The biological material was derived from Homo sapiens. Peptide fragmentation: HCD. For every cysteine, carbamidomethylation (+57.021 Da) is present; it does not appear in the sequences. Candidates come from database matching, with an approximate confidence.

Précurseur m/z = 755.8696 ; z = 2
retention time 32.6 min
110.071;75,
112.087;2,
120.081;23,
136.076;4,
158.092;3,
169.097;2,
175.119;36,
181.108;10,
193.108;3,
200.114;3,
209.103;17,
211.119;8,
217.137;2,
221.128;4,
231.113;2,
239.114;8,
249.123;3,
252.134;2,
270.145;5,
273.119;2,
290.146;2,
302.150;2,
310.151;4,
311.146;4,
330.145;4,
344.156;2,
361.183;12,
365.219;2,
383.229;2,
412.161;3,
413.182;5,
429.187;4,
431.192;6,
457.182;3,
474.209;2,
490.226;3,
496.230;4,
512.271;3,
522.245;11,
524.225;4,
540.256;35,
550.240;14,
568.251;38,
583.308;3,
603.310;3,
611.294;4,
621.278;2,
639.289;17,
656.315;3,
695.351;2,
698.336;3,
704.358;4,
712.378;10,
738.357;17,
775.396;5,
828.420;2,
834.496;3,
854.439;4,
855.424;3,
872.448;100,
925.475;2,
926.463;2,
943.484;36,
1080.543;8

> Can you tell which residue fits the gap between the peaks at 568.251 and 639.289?
The two peaks differ by 71.038; this matches alanine (A), residue mass 71.037.

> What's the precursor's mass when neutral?
In daltons, 1509.725, from (m/z − 1.00728) × 2.

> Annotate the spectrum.
872.448,y8
110.071,H immonium
568.251,b5
943.484,y9
175.119,y1
540.256,a5
120.081,F immonium
639.289,b6
209.103,int(HA)
550.240,b5-H2O
361.183,y3
181.108,int(HA-CO)
211.119,int(TH-CO)
1080.543,y10
239.114,int(TH)
431.192,b4
775.396,y7
270.145,int(PAT)
413.182,b4-H2O
611.294,b12++
310.151,int(THA)
221.128,int(FT-CO)
704.358,y6
330.145,b3
854.439,y8-H2O
855.424,y8-NH3
656.315,y12-NH3++
158.092,y1-NH3
249.123,int(FT)
512.271,int(PATLE)
603.310,y5
583.308,int(PATLEA)
490.226,y4
925.475,y9-H2O
273.119,y2-NH3
252.134,int(PAT-H2O)
302.150,a3
169.097,int(AP)
344.156,y3-NH3
231.113,int(FT-H2O)
290.146,y2
621.278,b6-H2O
926.463,y9-NH3
383.229,int(PATL)
112.087,R-NH3 immonium

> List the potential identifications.
[Gln->pyro-Glu]-QAFTHAPATLEADR
Match confidence: 0.99
Alternative assignments: none

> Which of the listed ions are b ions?
b3, b4, b5, b6 and b12.